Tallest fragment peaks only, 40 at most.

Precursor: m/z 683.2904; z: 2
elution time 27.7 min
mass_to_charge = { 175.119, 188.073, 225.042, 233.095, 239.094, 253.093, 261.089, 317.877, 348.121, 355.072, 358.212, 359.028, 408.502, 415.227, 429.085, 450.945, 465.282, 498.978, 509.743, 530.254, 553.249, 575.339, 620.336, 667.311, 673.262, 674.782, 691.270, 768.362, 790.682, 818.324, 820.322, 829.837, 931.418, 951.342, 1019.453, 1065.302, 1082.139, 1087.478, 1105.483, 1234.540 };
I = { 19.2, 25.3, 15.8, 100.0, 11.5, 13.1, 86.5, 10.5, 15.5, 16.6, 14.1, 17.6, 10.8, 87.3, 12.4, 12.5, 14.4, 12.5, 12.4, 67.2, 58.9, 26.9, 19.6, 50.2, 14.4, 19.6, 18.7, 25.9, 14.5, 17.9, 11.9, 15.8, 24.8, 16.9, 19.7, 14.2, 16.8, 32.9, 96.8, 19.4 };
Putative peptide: MESSYTHN[Deamidated]GPNK
Confidence: very strong, 99%
Molecular formula: C56H84N16O22S; Precursor error: -0.3 ppm; Share of listed intensity explained: 67%; Backbone bonds with an ion: 9 of 11; Precursor neutral mass: 1364.566 Da
Fragment ions:
a2	233.095
int HN[Deamidated]	253.093
b2	261.089
b3	348.121
y3	358.212
y4	415.227
y5	530.254
y10^2+	553.249
y6	667.311
precursor-NH3^2+	674.782
y7	768.362
b7-H2O	818.324
y8	931.418
b8	951.342
y10-H2O	1087.478
y10	1105.483
y11	1234.540

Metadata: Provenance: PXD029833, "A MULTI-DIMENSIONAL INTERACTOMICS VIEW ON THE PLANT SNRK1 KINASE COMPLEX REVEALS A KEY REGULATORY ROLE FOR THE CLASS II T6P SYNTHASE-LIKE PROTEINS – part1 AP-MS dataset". The sample was prepared from Arabidopsis thaliana. Protein cleavage by trypsin.